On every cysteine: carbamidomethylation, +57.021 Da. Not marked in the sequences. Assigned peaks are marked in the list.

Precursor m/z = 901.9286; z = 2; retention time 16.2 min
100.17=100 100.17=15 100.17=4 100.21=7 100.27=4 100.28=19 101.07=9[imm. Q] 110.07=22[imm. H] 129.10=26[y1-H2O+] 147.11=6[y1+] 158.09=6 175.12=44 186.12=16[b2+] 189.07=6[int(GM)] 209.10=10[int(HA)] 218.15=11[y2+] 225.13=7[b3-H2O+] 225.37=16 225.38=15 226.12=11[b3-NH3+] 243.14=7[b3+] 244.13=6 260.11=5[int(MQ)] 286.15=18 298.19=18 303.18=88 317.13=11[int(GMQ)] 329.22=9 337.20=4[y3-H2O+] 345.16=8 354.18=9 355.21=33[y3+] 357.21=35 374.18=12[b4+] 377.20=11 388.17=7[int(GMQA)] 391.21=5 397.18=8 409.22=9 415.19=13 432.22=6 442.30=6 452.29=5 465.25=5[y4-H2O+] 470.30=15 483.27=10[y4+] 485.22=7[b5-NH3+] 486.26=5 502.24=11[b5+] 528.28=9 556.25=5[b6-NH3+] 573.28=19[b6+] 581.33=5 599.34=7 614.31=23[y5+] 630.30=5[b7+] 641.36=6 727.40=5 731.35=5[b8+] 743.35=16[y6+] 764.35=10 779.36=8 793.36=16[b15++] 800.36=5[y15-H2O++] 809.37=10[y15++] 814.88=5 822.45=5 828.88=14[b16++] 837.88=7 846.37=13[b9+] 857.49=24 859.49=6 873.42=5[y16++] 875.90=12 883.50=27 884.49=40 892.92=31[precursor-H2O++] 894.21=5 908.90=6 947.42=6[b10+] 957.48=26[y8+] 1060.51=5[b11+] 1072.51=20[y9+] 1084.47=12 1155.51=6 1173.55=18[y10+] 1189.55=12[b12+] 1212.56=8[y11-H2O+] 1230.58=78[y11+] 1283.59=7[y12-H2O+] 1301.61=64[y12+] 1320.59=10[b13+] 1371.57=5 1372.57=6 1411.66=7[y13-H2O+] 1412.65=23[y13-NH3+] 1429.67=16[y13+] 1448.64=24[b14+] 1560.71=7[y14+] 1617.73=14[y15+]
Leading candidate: GKGMQAGTDTLEMQHAK
Chance of being right: 0.99
Other possibilities: none found
Mods: none
Calculated mass: 1801.8451 Da
Precursor error: -1.4 ppm
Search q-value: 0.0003
Observed mass: 1801.843 Da

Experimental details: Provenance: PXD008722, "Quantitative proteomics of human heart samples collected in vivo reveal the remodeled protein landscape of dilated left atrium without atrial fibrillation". The sample was obtained from Homo sapiens. Recorded for this sample: material: right atrium biopsy; clinical group: mitral valve regurgitation; fraction: 10. Protease used: trypsin. Instrument: Q Exactive (fragmentation by HCD).